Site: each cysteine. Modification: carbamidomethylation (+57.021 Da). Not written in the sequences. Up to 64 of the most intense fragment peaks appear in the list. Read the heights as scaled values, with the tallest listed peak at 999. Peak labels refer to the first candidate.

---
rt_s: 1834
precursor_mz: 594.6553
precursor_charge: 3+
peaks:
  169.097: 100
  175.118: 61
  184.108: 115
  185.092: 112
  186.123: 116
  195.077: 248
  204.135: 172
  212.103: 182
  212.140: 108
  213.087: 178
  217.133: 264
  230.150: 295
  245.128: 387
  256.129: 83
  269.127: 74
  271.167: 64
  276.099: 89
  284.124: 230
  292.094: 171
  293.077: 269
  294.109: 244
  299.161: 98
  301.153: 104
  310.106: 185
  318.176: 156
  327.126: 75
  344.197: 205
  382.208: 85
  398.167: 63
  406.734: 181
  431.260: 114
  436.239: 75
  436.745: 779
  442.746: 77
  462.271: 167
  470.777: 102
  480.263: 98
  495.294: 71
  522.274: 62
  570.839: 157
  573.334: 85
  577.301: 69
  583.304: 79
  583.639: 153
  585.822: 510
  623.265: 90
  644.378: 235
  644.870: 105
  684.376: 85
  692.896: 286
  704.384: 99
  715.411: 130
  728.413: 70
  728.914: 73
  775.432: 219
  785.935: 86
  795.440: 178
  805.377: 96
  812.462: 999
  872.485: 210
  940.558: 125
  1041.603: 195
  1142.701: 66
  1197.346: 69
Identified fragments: 204.135 is y2 +GK; 318.176 is y3 +N; 431.260 is y4 +L; 715.411 is y7 +GNI; 812.462 is y8 +P; 406.734 is y8^2; 940.558 is y9 +K; 470.777 is y9^2; 1041.603 is y10 +T; 570.839 is y11^2 +V; 644.378 is y12^2 +F; 692.896 is y13^2 +P; 728.413 is y14^2 +A; 785.935 is y15^2 +D; 212.103 is b2 +NP; 327.126 is b3 +D; 398.167 is b4 +A; 186.123 is y2-H2O; 301.153 is y3-NH3; 795.440 is y8-NH3; 462.271 is y9-NH3^2; 684.376 is y13-NH3^2; 195.077 is b2-NH3; 310.106 is b3-NH3; 184.108 is a2; 169.097 is internal-AP; 185.092 is internal-PD-CO; 212.140 is internal-TK-H2O; 213.087 is internal-PD; 217.133 is internal-PF-CO; 230.150 is internal-TK; 245.128 is internal-PF; 284.124 is internal-PDA; 344.197 is internal-PFV; 382.208 is internal-PGNI; 495.294 is internal-PGNIL; 573.334 is internal-PFVTK; 728.914 is y14^2+i
Assignment: NPDAPFVTKPGNILNGK
Reliability: 99%
Mods: none
Chemical formula: C80H128N22O24
Precursor mass error: -1.7 ppm
Explained intensity: 63%
Backbone bonds with an ion: 12 of 16
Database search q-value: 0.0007
Precursor neutral mass: 1780.944 Da

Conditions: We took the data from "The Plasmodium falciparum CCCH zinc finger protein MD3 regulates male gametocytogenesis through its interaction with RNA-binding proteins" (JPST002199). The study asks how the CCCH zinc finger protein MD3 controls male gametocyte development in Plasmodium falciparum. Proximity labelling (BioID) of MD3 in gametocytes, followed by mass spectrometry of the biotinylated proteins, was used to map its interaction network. Sample conditions: organism: Plasmodium falciparum. Digestion enzyme: trypsin. How were the ions fragmented? By HCD.